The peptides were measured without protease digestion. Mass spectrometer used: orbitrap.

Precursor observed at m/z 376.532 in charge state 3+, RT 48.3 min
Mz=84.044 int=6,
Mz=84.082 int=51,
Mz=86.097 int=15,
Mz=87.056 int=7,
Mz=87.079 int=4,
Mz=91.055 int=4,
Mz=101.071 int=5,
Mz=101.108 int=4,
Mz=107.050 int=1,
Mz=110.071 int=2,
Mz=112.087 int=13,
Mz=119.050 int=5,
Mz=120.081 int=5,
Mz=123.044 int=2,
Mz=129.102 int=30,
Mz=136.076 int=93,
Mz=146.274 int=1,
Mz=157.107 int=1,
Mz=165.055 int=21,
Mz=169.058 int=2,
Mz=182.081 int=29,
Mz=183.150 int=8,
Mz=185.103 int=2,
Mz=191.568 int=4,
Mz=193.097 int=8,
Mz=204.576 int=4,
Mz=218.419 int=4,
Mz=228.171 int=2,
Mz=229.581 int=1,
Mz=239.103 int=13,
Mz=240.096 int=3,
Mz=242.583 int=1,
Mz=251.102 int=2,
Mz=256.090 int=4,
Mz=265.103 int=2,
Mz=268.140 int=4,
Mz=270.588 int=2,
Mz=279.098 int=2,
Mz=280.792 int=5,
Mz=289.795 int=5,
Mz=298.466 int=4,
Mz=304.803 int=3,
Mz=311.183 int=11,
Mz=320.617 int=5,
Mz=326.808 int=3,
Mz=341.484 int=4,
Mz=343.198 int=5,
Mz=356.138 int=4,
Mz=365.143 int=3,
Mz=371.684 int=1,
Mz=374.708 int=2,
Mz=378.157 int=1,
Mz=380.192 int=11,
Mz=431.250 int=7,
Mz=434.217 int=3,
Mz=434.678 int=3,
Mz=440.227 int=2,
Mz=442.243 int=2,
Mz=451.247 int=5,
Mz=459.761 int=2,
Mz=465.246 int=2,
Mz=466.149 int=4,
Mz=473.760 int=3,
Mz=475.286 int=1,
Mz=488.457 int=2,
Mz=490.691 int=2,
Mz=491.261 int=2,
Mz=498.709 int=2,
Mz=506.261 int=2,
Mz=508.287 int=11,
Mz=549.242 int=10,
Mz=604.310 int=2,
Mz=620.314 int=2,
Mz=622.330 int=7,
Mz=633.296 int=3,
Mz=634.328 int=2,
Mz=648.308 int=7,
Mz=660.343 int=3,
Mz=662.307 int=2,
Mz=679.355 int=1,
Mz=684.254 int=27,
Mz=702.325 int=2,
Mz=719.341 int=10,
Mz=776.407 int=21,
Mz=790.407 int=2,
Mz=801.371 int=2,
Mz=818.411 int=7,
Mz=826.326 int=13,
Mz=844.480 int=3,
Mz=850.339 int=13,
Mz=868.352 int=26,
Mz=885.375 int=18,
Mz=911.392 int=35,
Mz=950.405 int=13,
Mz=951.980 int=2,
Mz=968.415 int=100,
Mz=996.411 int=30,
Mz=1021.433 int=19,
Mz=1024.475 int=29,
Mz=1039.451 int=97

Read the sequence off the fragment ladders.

Precursor at m/z 376.532 and 3+, hence neutral mass 1126.574 Da.

y-ion series, C-terminus onward, starting at 19.018 (water plus a proton):
y1 182.081: +163.063 = Y
y2 239.103: +57.022 = G
y4 508.287: +269.184 = possibly L/I + R (order not shown)
y5 622.330: +114.043 = N
Intact peptide (MH+) less the final y ion: 505.25 = an unresolved gap

b ladder as read from the N-terminus, with a proton (1.007) as the base:
b2 228.171: +227.164 = possibly K + V (order not shown)
b3 343.198: +115.027 = D
b4 506.261: +163.063 = Y
b6 776.407: +270.146 = possibly N + R (order not shown)
From the last b ion to the whole peptide (MH+ - H2O): 333.16 = possibly F + W (order not shown)

The complement of y 508.287 lies 156.11 from b 776.407: R
The complement of y 239.103 lies 113.08 from b 776.407: L/I

Result: <gap 227.164>DYNRLGY, incomplete where a mass is shown. L stands for leucine or isoleucine, which have the same mass.

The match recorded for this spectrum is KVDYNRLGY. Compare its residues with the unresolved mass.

KV weighs 227.163, for the gap of 227.164.
Its calculated mass is 1126.577 Da, and the precursor gives 1126.574.

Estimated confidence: 0.99
Interpreted peaks: immonium Y 136.076, immonium K-NH3 84.082, y1+ 182.081, b6+ 776.407, immonium L/I 86.097, y2+ 239.103, immonium R-NH3 112.087, b6-NH3++ 380.192, y4+ 508.287, int(DYNR) 549.242, y5+ 622.330, immonium N 87.056, b3+ 343.198, a1+ 101.108, b8++ 473.760, int(YNR) 434.217, b4+ 506.261, b2+ 228.171, y4-NH3+ 491.261, b8-NH3++ 465.246